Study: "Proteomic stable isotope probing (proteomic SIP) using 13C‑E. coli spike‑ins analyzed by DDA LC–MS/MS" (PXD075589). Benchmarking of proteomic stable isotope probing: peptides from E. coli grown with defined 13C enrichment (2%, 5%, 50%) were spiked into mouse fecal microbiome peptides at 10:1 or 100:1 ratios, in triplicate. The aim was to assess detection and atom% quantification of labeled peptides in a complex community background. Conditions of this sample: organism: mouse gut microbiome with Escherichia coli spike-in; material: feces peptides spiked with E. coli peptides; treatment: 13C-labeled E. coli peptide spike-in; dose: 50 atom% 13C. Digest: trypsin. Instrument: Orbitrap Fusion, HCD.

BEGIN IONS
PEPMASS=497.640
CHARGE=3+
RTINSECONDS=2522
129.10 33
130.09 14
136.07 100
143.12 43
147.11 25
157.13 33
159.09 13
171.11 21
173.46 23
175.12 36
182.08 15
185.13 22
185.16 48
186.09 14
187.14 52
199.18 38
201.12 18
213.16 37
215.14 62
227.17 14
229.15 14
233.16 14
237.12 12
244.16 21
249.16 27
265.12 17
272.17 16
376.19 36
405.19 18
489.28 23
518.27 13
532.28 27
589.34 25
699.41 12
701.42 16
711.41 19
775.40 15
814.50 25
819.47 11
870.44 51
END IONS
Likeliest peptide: VLIIGAGGVGTVVAHK (low, 60%)
Annotated peaks:
y1-H2O+	129.10
y1-NH3+	130.09
y1+	147.11
a2+	185.16
b2+	213.16
y11-H2O++	489.28
y7+	711.41